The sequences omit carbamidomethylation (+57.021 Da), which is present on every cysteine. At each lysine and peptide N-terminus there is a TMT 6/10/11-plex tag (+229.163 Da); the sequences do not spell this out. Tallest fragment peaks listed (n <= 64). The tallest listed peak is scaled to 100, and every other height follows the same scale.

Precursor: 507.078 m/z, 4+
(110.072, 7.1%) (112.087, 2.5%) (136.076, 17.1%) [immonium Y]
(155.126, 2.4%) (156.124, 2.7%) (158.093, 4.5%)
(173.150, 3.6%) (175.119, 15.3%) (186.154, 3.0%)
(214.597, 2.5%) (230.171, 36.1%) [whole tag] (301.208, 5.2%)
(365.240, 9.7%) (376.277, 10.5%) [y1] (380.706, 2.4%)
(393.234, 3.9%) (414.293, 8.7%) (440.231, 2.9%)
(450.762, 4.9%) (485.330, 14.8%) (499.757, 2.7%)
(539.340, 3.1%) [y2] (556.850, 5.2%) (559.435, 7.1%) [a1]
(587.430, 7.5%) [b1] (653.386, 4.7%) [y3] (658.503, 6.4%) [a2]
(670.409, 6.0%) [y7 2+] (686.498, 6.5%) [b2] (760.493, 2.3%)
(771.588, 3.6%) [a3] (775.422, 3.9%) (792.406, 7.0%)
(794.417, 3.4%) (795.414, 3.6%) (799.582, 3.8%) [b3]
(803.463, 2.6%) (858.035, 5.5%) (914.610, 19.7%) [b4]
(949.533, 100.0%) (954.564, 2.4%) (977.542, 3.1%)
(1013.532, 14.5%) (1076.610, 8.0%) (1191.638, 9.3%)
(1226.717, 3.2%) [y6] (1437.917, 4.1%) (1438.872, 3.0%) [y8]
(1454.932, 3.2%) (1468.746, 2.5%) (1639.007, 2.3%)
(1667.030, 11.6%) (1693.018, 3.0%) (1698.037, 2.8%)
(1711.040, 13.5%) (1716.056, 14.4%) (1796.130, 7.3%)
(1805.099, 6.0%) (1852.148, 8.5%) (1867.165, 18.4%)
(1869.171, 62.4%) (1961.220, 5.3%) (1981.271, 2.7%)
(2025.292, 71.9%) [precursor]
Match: KVLDTKNYK [99%]
Chemical formula: C82[13C]16H165N17[15N]4O23 | Matched intensity: 32% | Backbone bonds with an ion: 7 of 8 | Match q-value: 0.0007 | From protein: Cysteine-rich PDZ-binding protein (CRIPT, Q9P021) | Residues the ladder does not order: T5-K6

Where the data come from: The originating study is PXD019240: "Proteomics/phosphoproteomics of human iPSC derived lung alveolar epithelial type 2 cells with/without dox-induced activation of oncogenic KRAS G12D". Biological source: Homo sapiens. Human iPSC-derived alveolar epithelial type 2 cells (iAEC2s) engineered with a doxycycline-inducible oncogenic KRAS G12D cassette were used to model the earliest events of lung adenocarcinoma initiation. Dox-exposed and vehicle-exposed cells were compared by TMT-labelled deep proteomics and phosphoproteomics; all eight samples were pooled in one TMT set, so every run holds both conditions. Recorded for this sample: strain: iPSC line with NKX2-1 GFP and SFTPC tdTomato reporters; material: iPSC-derived alveolar epithelial type 2 cells; genotype: doxycycline-inducible KRAS G12D in AAVS1; extract: whole proteome; tmt mix: doxycycline vs vehicle. The proteins underwent trypsin digestion. Measured on Q Exactive HF-X. Fragment m/z values are singly charged equivalents where a charge could be assigned, and as recorded otherwise.